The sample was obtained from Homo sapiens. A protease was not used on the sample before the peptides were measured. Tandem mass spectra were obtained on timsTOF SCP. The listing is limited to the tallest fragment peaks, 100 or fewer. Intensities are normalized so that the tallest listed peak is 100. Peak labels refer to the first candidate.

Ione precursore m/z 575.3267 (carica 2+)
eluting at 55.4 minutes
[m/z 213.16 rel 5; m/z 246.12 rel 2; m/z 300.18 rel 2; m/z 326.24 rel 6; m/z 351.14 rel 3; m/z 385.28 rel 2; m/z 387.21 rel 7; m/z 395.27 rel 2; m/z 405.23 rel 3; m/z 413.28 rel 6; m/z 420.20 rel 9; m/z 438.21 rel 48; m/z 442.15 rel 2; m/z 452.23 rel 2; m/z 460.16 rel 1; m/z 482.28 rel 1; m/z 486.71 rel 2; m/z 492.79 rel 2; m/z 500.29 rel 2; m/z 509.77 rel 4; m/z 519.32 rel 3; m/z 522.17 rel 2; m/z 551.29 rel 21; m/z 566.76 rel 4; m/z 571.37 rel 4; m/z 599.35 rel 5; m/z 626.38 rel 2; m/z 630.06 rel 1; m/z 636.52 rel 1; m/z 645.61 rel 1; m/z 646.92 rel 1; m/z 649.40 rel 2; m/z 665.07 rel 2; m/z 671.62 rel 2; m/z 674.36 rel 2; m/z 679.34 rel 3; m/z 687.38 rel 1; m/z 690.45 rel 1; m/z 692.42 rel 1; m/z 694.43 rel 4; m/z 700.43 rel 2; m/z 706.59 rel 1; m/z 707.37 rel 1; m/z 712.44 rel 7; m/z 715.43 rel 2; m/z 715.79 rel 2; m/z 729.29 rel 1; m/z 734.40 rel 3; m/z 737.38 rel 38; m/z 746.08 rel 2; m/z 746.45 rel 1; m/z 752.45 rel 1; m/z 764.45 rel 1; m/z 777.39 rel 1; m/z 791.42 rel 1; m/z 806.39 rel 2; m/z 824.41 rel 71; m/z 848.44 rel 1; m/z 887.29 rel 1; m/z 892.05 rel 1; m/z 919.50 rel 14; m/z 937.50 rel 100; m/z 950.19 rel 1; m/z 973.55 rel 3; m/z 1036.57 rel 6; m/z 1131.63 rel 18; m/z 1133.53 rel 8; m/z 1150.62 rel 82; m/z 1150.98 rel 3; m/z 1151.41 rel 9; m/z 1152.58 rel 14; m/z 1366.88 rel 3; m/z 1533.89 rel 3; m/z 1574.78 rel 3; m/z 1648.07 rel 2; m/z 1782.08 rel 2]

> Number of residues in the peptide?
Peptide length = 11 residues.

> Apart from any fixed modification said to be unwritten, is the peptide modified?
The answer is no.

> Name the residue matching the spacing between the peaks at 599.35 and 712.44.
It works out to 113.09, which fits leucine or isoleucine (L/I) (residue mass 113.08).

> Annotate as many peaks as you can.
213.16: b(2); 326.24: b(3); 385.28: a(4); 387.21: internal LSW; 395.27: b(4)-H2O; 405.23: internal LPHG; 413.28: b(4); 438.21: y(5); 500.29: internal LSWL; 509.77: y(10)-H2O++; 551.29: y(6); 571.37: a(5); 599.35: b(5); 694.43: b(6)-H2O; 712.44: b(6); 737.38: y(7); 806.39: y(8)-H2O; 824.41: y(8); 919.50: y(9)-H2O; 937.50: y(9); 1036.57: y(10)

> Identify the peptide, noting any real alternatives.
LVLSWLPHGGA
Certainty: 0.99

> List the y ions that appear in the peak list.
y5, y6, y7, y8, y9 and y10.

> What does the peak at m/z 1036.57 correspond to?
The peak at m/z 1036.57 is assigned to y(10), which represents the last 10 residues (VLSWLPHGGA), charge 1+.

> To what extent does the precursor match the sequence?
The mass error is +4.0 ppm, as the calculated m/z is 575.3244.

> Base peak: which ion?
At m/z 937.50: y(9), corresponding to the last 9 residues (LSWLPHGGA), charge 1+.